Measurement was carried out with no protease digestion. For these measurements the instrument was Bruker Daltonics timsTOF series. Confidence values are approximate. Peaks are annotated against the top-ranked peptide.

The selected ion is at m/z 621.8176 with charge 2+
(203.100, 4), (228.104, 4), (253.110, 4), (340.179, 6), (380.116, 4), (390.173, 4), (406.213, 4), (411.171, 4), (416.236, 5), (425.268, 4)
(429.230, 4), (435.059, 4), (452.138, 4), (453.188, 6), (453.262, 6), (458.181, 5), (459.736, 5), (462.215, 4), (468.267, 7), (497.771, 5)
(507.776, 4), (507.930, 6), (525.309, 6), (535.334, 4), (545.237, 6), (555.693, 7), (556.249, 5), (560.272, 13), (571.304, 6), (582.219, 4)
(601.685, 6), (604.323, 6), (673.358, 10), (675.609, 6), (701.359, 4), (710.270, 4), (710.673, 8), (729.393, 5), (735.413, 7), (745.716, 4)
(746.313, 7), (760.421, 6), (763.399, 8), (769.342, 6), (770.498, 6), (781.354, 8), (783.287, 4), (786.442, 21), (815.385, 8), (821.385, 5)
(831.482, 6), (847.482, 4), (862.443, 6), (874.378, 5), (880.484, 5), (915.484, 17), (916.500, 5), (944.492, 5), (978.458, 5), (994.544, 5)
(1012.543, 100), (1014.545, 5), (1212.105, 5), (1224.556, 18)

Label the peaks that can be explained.
ion	m/z
a2	203.100
y2	253.110
int PEL	340.179
y3	390.173
int PELL	453.262
y9-H2O 2+	497.771
y5	560.272
y10 2+	571.304
y6	673.358
y7	786.442
y8	915.484
y8 M+1	916.500
y9-H2O	994.544
y9	1012.543

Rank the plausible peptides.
{"TEPELLVAHAY": "99%"}